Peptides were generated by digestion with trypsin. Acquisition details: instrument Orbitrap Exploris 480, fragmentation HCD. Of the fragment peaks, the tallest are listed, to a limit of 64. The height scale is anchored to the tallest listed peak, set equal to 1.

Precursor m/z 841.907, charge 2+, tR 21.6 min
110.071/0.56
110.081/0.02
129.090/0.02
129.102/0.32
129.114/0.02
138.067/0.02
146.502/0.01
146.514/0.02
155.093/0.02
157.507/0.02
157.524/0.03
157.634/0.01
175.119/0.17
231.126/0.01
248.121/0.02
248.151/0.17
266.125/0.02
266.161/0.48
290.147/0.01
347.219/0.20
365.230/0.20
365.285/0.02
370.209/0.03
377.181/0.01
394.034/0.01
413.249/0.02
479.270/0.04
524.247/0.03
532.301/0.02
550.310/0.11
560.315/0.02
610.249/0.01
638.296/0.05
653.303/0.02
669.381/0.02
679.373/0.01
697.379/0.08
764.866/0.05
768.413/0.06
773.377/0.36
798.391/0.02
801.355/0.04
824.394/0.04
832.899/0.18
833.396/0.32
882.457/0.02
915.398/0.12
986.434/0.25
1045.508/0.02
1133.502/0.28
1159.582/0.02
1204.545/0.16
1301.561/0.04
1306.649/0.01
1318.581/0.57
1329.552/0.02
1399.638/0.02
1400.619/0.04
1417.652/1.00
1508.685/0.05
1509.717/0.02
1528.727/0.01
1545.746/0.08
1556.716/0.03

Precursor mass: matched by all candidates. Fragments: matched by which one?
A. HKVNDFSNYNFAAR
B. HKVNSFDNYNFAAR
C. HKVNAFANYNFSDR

(C)
Match counts for b and y ions: 10 for A, 10 for B and 22 for C.

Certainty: near certain, 99%
What each peak is:
110.071  imm. H
129.114  imm. R
175.119  y1+
248.151  b2-H2O+
266.161  b2+
290.147  y2+
347.219  b3-H2O+
365.230  b3+
377.181  y3+
413.249  int(KVNA)
479.270  b4+
524.247  y4+
532.301  b5-H2O+
550.310  b5+
638.296  y5+
669.381  a6+
679.373  b6-H2O+
697.379  b6+
764.866  y13-NH3++
768.413  b7+
773.377  y13++
801.355  y6+
832.899  precursor-H2O++
833.396  precursor-NH3++
882.457  b8+
915.398  y7+
986.434  y8+
1133.502  y9+
1204.545  y10+
1301.561  y11-NH3+
1318.581  y11+
1399.638  y12-H2O+
1400.619  y12-NH3+
1417.652  y12+
1508.685  b13+
1528.727  y13-NH3+
1545.746  y13+